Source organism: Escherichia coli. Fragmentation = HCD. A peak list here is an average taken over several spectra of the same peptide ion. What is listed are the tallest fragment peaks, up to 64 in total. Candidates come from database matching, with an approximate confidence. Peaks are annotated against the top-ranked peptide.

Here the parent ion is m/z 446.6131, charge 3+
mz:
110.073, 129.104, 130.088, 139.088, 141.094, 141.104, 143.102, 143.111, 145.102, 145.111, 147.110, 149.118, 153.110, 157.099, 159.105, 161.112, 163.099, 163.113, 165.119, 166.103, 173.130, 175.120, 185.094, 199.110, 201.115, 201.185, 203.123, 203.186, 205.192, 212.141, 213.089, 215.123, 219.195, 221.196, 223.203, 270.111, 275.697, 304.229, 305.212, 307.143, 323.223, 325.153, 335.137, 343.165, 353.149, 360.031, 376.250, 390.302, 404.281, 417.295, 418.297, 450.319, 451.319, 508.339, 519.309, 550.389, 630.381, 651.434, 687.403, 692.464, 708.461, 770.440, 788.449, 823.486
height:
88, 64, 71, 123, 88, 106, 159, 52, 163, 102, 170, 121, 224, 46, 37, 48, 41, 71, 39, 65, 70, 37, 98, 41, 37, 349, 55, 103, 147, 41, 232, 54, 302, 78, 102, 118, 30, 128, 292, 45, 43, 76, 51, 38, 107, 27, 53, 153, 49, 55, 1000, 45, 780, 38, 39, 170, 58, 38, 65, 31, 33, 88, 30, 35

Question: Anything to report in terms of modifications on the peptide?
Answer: Yes, the peptide has an iTRAQ 8-plex tag on the N-terminus and an iTRAQ 8-plex tag on K7.

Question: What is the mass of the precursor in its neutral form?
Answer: It is 1336.817 Da, since (m/z − 1.00728) × 3 gives that value.

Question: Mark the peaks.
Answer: int PDG = 270.111, y2++ = 275.697, cleaved tag = 305.212, a1 = 390.302, b1 = 418.297, y1 = 451.319, y2 = 550.389, b3 = 630.381, y3 = 651.434, b4 = 687.403, y4 = 708.461, b5-H2O = 770.440, b5 = 788.449, y5 = 823.486

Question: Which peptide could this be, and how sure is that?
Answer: [iTRAQ8plex]-LPDGTVK[iTRAQ8plex] (prob. 99%)

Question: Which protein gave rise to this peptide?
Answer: Lon protease (lon, P0A9M0), residues 83 to 89.